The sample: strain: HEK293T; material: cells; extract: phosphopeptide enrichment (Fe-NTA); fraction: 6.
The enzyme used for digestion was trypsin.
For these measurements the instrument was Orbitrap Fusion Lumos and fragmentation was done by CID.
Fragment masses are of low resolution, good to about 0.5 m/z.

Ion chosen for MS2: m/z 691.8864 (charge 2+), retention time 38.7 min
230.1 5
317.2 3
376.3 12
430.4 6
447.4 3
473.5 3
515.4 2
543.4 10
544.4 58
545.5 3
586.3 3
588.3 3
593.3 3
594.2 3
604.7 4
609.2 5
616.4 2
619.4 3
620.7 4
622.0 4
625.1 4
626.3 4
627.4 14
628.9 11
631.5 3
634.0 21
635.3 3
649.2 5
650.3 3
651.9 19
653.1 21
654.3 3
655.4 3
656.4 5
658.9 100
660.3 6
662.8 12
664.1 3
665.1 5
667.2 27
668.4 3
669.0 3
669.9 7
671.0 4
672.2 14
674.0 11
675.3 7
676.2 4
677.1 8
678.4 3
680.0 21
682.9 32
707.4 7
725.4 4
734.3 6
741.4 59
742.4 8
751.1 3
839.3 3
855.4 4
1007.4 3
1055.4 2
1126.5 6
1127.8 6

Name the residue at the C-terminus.
It is lysine (K).

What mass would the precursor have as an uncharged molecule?
Result 1381.758 Da; calc: (m/z − 1.00728) × 2.

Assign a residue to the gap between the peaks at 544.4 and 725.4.
The gap equals 181.0 and corresponds to threonine (T) with phosphorylation, which has a residue mass of 181.0.

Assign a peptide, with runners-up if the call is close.
[TMT6plex]-SLLDT[Phospho]PAK[TMT6plex] (99%)

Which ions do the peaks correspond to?
317.2 is b1, 376.3 is y1, 447.4 is y2, 515.4 is a3, 543.4 is b3, 544.4 is y3, 545.5 is y3 iso1, 627.4 is y4-H3PO4, 682.9 is parent-H2O(2+), 707.4 is y4-H2O, 725.4 is y4, 741.4 is b5-H3PO4

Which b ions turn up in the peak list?
b1 and b3.

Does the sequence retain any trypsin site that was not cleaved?
No missed sites.